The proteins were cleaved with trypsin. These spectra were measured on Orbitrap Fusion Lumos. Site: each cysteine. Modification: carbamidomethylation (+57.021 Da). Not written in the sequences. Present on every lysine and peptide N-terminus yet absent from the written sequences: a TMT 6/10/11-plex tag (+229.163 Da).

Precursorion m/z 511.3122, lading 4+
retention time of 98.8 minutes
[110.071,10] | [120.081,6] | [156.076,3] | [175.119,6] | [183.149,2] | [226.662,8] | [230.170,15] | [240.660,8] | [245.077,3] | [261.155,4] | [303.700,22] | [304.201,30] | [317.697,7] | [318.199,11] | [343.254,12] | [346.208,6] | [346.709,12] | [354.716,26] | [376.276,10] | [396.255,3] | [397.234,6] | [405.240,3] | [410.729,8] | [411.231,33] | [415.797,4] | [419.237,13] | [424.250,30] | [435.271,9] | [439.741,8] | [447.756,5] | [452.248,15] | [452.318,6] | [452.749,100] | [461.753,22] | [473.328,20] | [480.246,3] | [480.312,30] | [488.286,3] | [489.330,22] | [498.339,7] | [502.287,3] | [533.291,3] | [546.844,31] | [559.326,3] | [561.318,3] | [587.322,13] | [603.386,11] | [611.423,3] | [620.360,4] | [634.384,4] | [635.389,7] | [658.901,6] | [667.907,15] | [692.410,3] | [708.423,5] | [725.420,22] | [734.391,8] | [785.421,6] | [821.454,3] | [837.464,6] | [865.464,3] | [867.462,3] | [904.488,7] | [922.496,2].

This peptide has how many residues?
The peptide has 11 residues.

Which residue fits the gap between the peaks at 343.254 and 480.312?
Peak-to-peak difference 137.058; matches histidine (H), residue mass 137.059.

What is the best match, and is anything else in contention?
1) LHIDEIDFKPK	0.99

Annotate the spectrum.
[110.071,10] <immonium H> | [120.081,6] <immonium F> | [156.076,3] <unassigned> | [175.119,6] <unassigned> | [183.149,2] <unassigned> | [226.662,8] <unassigned> | [230.170,15] <whole tag> | [240.660,8] <b2++> | [245.077,3] <unassigned> | [261.155,4] <unassigned> | [303.700,22] <unassigned> | [304.201,30] <unassigned> | [317.697,7] <unassigned> | [318.199,11] <unassigned> | [343.254,12] <b1> | [346.208,6] <unassigned> | [346.709,12] <unassigned> | [354.716,26] <b4++> | [376.276,10] <y1> | [396.255,3] <unassigned> | [397.234,6] <unassigned> | [405.240,3] <unassigned> | [410.729,8] <unassigned> | [411.231,33] <unassigned> | [415.797,4] <y3++> | [419.237,13] <b5++> | [424.250,30] <unassigned> | [435.271,9] <unassigned> | [439.741,8] <unassigned> | [447.756,5] <unassigned> | [452.248,15] <unassigned> | [452.318,6] <a2> | [452.749,100] <unassigned> | [461.753,22] <unassigned> | [473.328,20] <y2> | [480.246,3] <unassigned> | [480.312,30] <b2> | [488.286,3] <unassigned> | [489.330,22] <y4++> | [498.339,7] <unassigned> | [502.287,3] <unassigned> | [533.291,3] <b7++> | [546.844,31] <y5++> | [559.326,3] <unassigned> | [561.318,3] <unassigned> | [587.322,13] <unassigned> | [603.386,11] <y6++> | [611.423,3] <unassigned> | [620.360,4] <internal-DFK> | [634.384,4] <unassigned> | [635.389,7] <unassigned> | [658.901,6] <y7-H2O++> | [667.907,15] <y7++> | [692.410,3] <unassigned> | [708.423,5] <b4> | [725.420,22] <y8++> | [734.391,8] <unassigned> | [785.421,6] <unassigned> | [821.454,3] <unassigned> | [837.464,6] <b5> | [865.464,3] <unassigned> | [867.462,3] <unassigned> | [904.488,7] <unassigned> | [922.496,2] <unassigned>.